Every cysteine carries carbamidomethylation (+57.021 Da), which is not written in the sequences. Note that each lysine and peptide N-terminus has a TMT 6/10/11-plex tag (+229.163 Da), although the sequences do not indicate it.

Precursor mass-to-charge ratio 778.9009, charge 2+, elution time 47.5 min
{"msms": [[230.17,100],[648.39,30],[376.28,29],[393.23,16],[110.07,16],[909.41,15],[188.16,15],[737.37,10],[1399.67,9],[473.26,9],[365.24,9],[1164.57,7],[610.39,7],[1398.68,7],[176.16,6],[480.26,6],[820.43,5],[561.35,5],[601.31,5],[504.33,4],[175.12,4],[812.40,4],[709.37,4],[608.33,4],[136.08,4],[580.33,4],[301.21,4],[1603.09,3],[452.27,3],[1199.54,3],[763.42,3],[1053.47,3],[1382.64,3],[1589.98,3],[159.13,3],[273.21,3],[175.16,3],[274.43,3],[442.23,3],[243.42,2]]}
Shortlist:
1) YSQEGN[+0.9840]SGQK [firm]
Modifications: deamidation on N6; Formula: C60[13C]8H107N15[15N]2O24; Monoisotopic mass: 1555.7884 Da; Precursor error: -0.7 ppm; Backbone bonds with an ion: 9 of 9; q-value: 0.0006; Species: Homo sapiens
Fragment assignments:
| m/z | ion |
|---|---|
| 376.28 | y1 |
| 504.33 | y2 |
| 561.35 | y3 |
| 648.39 | y4 |
| 763.42 | y5 |
| 820.43 | y6 |
| 1164.57 | y9 |
| 393.23 | b1 |
| 480.26 | b2 |
| 608.33 | b3 |
| 737.37 | b4 |
| 909.41 | b6 |
| 1053.47 | b8 |
| 365.24 | a1 |
| 452.27 | a2 |
| 580.33 | a3 |
| 709.37 | a4 |
| 136.08 | immonium Y |
| 230.17 | intact tag |

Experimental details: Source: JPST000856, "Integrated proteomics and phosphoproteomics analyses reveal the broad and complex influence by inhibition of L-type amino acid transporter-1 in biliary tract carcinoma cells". Organism: Homo sapiens. Sample conditions: strain: KKU-100; material: biliary tract cancer cells; extract: whole proteome. The digest was prepared with trypsin. Instrument | Q Exactive.